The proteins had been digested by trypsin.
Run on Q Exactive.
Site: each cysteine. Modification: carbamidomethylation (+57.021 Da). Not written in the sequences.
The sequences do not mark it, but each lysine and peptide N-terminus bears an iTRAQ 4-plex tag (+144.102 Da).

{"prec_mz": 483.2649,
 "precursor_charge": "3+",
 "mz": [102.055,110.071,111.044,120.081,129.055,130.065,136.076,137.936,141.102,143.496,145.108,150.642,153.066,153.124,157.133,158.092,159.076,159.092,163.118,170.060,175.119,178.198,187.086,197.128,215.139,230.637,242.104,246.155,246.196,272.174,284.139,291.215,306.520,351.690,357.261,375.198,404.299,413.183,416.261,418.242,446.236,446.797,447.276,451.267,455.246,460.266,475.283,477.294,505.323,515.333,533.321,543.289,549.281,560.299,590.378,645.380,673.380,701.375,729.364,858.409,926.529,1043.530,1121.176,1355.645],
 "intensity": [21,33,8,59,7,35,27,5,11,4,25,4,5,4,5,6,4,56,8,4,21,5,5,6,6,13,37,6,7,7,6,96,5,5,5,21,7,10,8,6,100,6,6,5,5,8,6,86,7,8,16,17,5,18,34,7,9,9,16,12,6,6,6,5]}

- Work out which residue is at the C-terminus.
  Lysine, written K.

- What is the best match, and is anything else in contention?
  - TEAPWELWK: 0.99

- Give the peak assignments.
  - 446.24: b3
- 291.22: y1
- 477.29: y2
- 159.09: imm. W
- 590.38: y3
- 145.11: whole tag
- 102.06: imm. E
- 375.20: b2
- 543.29: b4
- 729.36: b5
- 230.64: y2-17^2
- 858.41: b6
- 413.18: internal PWE
- 701.38: a5
- 460.27: y2-17
- 246.16: b1
- 418.24: a3
- 284.14: internal PW

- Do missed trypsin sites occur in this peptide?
  Zero missed sites.

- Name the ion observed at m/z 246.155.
  The ion at m/z 246.155 is b1, corresponding to the first residue (T), charge 1+.

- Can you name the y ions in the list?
  y1, y2 and y3.